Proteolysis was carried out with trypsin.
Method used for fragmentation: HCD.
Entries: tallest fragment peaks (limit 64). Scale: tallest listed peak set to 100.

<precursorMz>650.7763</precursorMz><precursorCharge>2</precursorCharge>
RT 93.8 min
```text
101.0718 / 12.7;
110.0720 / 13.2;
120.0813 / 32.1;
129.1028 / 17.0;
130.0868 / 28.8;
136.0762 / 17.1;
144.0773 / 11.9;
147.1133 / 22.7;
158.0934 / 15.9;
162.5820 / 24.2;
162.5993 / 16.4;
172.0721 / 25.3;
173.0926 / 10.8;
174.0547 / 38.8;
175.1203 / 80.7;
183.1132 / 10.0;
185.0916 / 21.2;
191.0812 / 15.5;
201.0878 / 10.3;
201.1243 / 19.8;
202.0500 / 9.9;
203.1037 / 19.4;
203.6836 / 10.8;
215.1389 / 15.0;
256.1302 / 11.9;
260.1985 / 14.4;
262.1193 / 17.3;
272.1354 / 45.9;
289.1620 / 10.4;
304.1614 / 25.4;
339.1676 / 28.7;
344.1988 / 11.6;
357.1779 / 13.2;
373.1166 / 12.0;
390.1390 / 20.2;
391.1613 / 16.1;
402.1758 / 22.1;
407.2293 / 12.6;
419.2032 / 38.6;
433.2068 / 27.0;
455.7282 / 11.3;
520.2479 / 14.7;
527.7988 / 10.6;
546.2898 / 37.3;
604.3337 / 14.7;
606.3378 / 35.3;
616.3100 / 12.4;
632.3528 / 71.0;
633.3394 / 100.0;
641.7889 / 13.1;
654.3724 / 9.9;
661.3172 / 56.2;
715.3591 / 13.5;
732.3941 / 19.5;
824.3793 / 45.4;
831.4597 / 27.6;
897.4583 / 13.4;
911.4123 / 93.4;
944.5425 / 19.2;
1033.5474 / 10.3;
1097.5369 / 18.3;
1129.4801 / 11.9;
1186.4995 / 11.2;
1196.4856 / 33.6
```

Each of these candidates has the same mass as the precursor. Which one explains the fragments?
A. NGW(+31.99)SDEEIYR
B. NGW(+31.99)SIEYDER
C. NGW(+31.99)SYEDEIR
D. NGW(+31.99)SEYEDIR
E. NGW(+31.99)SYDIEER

Chosen: E (NGW(+31.99)SYDIEER).

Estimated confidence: 0.90
Identified fragments: 911.4123 [y7], 175.1203 [y1], 661.3172 [y5], 824.3793 [y6], 546.2898 [y4], 433.2068 [y3], 304.1614 [y2], 172.0721 [b2], 390.1390 [b3], 136.0762 [immonium Y], 158.0934 [y1-NH3], 373.1166 [b3-NH3], 144.0773 [a2], 1129.4801 [y8], 1186.4995 [y9]